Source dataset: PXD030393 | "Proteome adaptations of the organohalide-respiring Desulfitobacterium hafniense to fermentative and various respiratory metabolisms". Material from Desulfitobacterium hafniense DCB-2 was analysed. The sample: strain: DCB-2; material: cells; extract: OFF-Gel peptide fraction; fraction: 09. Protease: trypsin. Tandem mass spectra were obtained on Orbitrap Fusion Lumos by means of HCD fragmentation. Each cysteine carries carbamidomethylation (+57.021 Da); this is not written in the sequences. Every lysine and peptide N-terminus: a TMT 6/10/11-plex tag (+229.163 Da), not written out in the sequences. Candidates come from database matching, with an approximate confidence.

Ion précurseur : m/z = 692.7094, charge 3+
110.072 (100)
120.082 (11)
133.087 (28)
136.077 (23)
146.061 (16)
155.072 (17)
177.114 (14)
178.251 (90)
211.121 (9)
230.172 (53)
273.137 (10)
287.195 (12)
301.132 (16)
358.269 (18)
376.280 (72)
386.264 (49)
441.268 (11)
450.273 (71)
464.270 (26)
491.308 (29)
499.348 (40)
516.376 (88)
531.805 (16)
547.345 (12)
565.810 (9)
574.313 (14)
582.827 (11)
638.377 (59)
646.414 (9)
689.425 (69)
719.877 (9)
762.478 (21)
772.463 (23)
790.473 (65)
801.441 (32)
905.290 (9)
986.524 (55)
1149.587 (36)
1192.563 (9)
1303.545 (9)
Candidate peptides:
* GVLW(+3.99)THYGQYFDK: good
Modified residues: oxidation to kynurenine on W4 | Chemical formula: C93[13C]8H144N20[15N]2O25 | Mass error: +8.7 ppm | Backbone bonds with an ion: 12 of 12 | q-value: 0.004 | Protein match: Methyl-accepting chemotaxis sensory transducer (Dhaf_1122, B8FZV8) | Location: 157-169 | Neutral mass: 2075.106 Da
Marked peaks:
* 110.072 = imm. H
* 120.082 = imm. F
* 136.077 = imm. Y
* 230.172 = intact tag
* 273.137 = int HY-CO
* 287.195 = b1
* 301.132 = int HY
* 358.269 = a2
* 376.280 = y1
* 386.264 = b2
* 464.270 = b6 2+
* 491.308 = y2
* 499.348 = b3
* 574.313 = b8 2+
* 638.377 = y3
* 689.425 = b4
* 719.877 = b10 2+
* 762.478 = a5
* 772.463 = b5-H2O
* 790.473 = b5
* 801.441 = y4
* 986.524 = y6
* 1149.587 = y7